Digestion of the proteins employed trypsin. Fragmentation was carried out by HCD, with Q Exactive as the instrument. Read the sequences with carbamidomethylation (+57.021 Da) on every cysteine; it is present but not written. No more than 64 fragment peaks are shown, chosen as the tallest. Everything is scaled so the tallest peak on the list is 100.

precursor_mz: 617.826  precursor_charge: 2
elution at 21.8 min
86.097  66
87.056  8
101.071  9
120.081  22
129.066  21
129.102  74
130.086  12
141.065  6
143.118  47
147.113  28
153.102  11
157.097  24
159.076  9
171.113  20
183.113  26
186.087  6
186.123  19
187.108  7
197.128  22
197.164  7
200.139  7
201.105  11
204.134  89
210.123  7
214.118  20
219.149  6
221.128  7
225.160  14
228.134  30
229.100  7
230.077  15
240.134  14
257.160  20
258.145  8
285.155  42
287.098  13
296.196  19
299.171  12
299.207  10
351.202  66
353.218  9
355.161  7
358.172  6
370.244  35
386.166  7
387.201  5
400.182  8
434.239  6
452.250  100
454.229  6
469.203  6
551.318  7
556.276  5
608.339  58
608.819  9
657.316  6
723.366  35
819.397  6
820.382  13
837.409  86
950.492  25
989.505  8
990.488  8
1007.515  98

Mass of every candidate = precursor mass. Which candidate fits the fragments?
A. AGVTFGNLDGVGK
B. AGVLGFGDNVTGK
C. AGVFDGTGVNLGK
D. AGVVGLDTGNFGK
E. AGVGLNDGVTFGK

The answer is E, AGVGLNDGVTFGK. Count the b and y ions that match: 5 for A, 6 for B, 5 for C, 6 for D and 13 for E.

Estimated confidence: firm, 99%
Peak identities:
86.097 → imm. L/I
87.056 → imm. N
101.071 → a2
120.081 → imm. F
129.066 → b2
129.102 → y1-H2O
130.086 → y1-NH3
143.118 → int(GL-CO)
147.113 → y1
157.097 → int(GV)
171.113 → int(GL)
186.123 → y2-H2O
187.108 → y2-NH3
200.139 → a3
204.134 → y2
210.123 → b3-H2O
214.118 → int(GVG)
228.134 → b3
230.077 → int(ND)
240.134 → int(GVT-H2O)
257.160 → a4
258.145 → int(GVT)
285.155 → b4
287.098 → int(NDG)
351.202 → y3
386.166 → int(NDGV)
400.182 → int(GLND)
434.239 → y4-H2O
452.250 → y4
551.318 → y5
608.339 → y6
608.819 → p-H2O 2+
723.366 → y7
819.397 → y8-H2O
820.382 → y8-NH3
837.409 → y8
950.492 → y9
989.505 → y10-H2O
990.488 → y10-NH3
1007.515 → y10